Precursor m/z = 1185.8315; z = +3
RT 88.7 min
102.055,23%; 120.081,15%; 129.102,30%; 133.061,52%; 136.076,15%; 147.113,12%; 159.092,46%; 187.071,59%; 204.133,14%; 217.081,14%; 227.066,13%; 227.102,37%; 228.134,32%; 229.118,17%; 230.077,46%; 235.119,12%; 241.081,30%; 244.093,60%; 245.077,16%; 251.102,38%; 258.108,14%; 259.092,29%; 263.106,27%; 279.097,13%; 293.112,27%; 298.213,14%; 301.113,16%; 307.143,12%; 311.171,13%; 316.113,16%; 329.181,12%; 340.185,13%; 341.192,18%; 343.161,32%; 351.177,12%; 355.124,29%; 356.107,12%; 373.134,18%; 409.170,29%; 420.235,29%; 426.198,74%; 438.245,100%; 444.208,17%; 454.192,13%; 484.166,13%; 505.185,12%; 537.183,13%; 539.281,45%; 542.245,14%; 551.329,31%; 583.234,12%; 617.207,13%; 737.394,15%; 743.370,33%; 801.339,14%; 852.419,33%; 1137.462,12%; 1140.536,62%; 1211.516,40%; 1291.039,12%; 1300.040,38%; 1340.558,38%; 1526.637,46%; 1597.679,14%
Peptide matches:
  GAVENEEDLPELSDSGDEAAWEDEDDADLPHGK picked at isotope +1 | 85%
  something else | 15%
Bonds covered: 12 of 32
Protein match: Protein arginine N-methyltransferase 3 (PRMT3, O60678)
Neutral mass: 3554.473 Da (M+1 peak)
Order taken from the database: G1-V3, E4-A19, D23-D25, A27-D28
Explained peaks: 147.113 y1, 204.133 y2, 341.192 y3, 438.245 y4, 551.329 y5, 737.394 y7, 852.419 y8, 1211.516 y11, 1340.558 y12, 1526.637 y13, 1597.679 y14, 228.134 b3, 129.102 y1-H2O, 420.235 y4-H2O, 454.192 b5-NH3, 583.234 b6-NH3, 316.113 int DEA, 340.185 int LPE, 343.161 int VEN, 355.124 int ENE-H2O, 373.134 int ENE, 542.245 int PELSD, 102.055 E immonium, 159.092 W immonium

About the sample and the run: Taxon: Homo sapiens. Recorded for this sample: material: T lymphocyte nuclei; extract: TiO2 phosphopeptide enrichment; silac mix: resting vs IL-2 stimulated 5 min. Digestion: trypsin. The data were collected using HCD fragmentation.